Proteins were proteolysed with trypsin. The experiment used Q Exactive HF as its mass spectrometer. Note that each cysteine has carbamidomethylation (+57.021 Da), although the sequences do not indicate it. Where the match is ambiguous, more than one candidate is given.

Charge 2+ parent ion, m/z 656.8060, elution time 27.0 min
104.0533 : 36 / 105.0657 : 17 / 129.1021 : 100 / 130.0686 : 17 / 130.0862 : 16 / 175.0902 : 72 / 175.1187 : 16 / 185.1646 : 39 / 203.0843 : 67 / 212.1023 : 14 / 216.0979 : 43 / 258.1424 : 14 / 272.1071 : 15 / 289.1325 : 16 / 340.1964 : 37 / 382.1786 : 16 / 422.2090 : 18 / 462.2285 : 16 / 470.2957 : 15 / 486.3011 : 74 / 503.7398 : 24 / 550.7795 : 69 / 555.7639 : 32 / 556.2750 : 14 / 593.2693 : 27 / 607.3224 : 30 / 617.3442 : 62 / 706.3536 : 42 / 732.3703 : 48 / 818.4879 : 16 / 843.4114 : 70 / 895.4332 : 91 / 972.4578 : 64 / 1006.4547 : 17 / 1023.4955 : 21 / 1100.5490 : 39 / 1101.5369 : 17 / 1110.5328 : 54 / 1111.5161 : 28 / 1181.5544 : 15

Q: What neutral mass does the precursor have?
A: The value is 1311.597 Da, the product of (m/z − 1.00728) and 2.

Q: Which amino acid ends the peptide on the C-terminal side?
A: K, lysine.

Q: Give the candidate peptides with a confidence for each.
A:
#1 MASQYDMPNKK 99%

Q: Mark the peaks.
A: 486.3011 is y4, 617.3442 is y5, 732.3703 is y6, 895.4332 is y7, 1023.4955 is y8, 1110.5328 is y9, 555.7639 is y9^2+, 1181.5544 is y10, 203.0843 is b2, 129.1021 is y1-H2O, 130.0862 is y1-NH3, 1006.4547 is y8-NH3, 503.7398 is y8-NH3^2+, 272.1071 is b3-H2O, 175.0902 is a2, 212.1023 is internal PN, 216.0979 is internal SQ, 340.1964 is internal PNK, 104.0533 is imm(M)

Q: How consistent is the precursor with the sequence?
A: Calc. m/z 656.8048, error +1.8 ppm.

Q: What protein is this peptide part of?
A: DUF3918 domain-containing protein (BATR1942_11450, A0ABN3ZAP9), residues 20 to 30.